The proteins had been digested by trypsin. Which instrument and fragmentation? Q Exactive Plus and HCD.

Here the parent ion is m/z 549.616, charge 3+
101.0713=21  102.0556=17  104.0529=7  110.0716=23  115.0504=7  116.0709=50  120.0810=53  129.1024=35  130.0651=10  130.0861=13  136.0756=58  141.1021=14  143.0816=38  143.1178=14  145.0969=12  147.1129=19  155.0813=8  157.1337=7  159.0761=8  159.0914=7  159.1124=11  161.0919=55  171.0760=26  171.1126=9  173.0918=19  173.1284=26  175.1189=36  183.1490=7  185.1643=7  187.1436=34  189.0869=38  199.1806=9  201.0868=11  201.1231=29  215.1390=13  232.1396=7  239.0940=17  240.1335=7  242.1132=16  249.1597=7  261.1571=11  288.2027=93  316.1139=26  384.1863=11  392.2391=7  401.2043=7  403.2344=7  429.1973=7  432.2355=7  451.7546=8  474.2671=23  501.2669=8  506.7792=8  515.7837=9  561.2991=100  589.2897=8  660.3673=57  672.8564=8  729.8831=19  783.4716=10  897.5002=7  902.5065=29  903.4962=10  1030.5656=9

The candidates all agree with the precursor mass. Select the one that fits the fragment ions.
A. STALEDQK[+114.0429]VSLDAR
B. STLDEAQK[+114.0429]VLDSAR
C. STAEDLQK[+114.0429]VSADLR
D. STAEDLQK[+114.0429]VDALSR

C: STAEDLQK[+114.0429]VSADLR. Count of matched b and y ions: 10 for A, 9 for B, 12 for C and 9 for D.

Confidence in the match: 99%
Peak identities: 561.2991 y5; 288.2027 y2; 660.3673 y6; 161.0919 a2; 189.0869 b2; 175.1189 y1; 902.5065 y7; 316.1139 int(AED); 171.0760 b2-H2O; 474.2671 y4; 101.0713 immonium Q; 729.8831 y12²⁺; 173.0918 int(TA); 102.0556 immonium E; 242.1132 b3-H2O; 145.0969 int(TA-CO); 201.0868 int(AE); 1030.5656 y8; 515.7837 y8²⁺; 451.7546 y7²⁺; 506.7792 y8-H2O²⁺; 155.0813 int(TA-H2O); 159.0761 int(SA); 429.1973 int(AEDL); 403.2344 y3